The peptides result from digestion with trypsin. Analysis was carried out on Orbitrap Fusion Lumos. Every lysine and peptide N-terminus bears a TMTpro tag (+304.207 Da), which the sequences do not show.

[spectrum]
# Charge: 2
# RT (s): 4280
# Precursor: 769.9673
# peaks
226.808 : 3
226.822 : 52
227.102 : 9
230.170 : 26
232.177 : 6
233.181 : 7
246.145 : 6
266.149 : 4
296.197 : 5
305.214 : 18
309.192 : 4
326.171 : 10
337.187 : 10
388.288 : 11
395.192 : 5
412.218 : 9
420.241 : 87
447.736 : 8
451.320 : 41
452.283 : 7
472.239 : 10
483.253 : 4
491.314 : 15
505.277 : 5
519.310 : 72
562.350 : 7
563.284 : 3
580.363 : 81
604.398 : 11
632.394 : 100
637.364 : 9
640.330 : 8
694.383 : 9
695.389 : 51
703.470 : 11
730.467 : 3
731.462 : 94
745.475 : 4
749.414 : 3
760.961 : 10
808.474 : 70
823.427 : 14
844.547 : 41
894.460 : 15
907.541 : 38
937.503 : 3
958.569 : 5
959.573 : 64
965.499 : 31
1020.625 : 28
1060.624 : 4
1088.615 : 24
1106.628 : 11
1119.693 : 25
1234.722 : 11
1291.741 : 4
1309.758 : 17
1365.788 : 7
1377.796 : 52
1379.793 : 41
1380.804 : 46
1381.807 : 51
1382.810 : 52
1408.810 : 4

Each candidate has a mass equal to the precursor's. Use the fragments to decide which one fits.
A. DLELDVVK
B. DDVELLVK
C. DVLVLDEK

C, that is, DVLVLDEK. Matching b and y ions: 4 for A, 4 for B and 14 for C.

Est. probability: 99%
Explained peaks: tag ion 305.21, b1 420.24, y1 451.32, a2 491.31, b2 519.31, y2-18 562.35, y2 580.36, a3 604.40, b3 632.39, y3 695.39, a4 703.47, b4 731.46, precursor-18^2+ 760.96, y4 808.47, b5 844.55, y5 907.54, b6 959.57, y6 1020.63, a7 1060.62, b7 1088.62, y7 1119.69